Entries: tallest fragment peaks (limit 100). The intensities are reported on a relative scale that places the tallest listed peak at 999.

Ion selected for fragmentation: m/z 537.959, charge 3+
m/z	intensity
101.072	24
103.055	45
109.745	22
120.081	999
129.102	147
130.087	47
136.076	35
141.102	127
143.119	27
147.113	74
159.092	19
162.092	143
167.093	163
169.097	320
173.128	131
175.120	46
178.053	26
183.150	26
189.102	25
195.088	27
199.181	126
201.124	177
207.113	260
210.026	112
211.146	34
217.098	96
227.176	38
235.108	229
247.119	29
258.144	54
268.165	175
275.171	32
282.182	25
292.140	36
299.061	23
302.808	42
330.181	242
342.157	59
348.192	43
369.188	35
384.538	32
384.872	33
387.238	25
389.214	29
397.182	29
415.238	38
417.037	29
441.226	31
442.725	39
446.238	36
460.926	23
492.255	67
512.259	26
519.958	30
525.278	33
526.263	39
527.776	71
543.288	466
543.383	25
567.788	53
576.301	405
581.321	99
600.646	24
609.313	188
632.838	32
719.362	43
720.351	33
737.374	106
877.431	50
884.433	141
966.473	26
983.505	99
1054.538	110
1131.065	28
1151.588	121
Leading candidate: FSILPAVFH(cam)PGNQK
Match probability: 90%
Molecular formula: C76H114N20O19
Intensity explained: 81%
Cleavages seen: 12 of 13
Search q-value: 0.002
Residues the ladder does not order: F1-S2
Explained peaks: 101.072 = imm Q, 120.081 = imm F, 129.102 = y1-H2O, 130.087 = y1-NH3, 141.102 = int(PA-CO), 147.113 = y1, 169.097 = int(PA), 173.128 = int(SI-CO), 183.150 = int(LP-CO), 199.181 = int(IL-CO), 201.124 = int(SI), 207.113 = a2, 211.146 = int(LP), 217.098 = b2-H2O, 227.176 = int(IL), 235.108 = b2, 258.144 = y2-NH3, 268.165 = int(PAV), 275.171 = y2, 282.182 = int(LPA), 292.140 = int(H(cam)P), 330.181 = b3-H2O, 342.157 = int(FH(cam)), 348.192 = b3, 369.188 = y6 2+, 389.214 = y3, 397.182 = int(PGNQ), 441.226 = int(VFH(cam)), 442.725 = y7 2+, 446.238 = y4, 492.255 = y8 2+, 512.259 = int(AVFH(cam)), 526.263 = y5-NH3, 527.776 = y9 2+, 543.288 = y5, 567.788 = y10-NH3 2+, 576.301 = y10 2+, 609.313 = int(PAVFH(cam)), 632.838 = y11 2+, 737.374 = y6, 884.433 = y7, 966.473 = y8-NH3, 983.505 = y8, 1054.538 = y9, 1151.588 = y10

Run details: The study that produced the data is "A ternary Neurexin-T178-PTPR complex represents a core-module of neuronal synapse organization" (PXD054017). Species in the dataset: Mus musculus and Rattus norvegicus. Experimental condition: genotype: T178B knockdown (shRNA); treatment: affinity purification with anti-PTPRS; method: Q Exactive HF-X, HCD top25. Protease: trypsin.